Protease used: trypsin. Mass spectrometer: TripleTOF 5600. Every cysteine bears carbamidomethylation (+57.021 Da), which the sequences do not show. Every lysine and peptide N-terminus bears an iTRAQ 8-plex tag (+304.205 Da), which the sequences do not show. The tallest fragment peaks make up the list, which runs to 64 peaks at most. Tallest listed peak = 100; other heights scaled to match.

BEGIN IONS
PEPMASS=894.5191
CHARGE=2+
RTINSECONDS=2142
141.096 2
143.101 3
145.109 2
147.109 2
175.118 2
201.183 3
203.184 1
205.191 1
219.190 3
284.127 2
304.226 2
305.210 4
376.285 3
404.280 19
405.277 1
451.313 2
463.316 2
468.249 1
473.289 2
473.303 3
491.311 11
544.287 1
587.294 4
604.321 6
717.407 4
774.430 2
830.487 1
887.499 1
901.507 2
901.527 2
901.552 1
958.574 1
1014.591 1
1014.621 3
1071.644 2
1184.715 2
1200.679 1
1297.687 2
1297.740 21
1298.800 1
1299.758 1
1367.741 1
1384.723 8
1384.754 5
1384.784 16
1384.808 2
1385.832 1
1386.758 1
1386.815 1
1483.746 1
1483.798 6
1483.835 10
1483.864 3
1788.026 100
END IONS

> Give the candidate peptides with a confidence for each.
  VSPGEIAILPQGFR	99%

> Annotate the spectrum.
1788.026 = precursor; 1297.740 = y12; 404.280 = b1; 491.311 = b2; 604.321 = y5; 1384.754 = y13; 717.407 = y6; 587.294 = y5-17; 376.285 = a1; 1014.621 = y9; 473.303 = b2-18; 1184.715 = b9; 774.430 = b5; 901.527 = y8; 463.316 = a2; 175.118 = y1; 1071.644 = b8; 830.487 = y7; 887.499 = b6; 1200.679 = y11; 1367.741 = y13-17; 468.249 = int(PGEIA)

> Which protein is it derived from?
Homogentisate 1,2-dioxygenase (Ahy_B03g066231, A0A445A3H1), residues 205 to 218 (shared; other genes: 1).

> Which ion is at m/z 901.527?
That's y8 at m/z 901.527, in other words the last 8 residues (AILPQGFR), charge 1+.

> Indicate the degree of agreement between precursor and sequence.
We calculate m/z 894.5197, so the error is -0.7 ppm.

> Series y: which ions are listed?
y1, y5, y6, y7, y8, y9, y11, y12 and y13.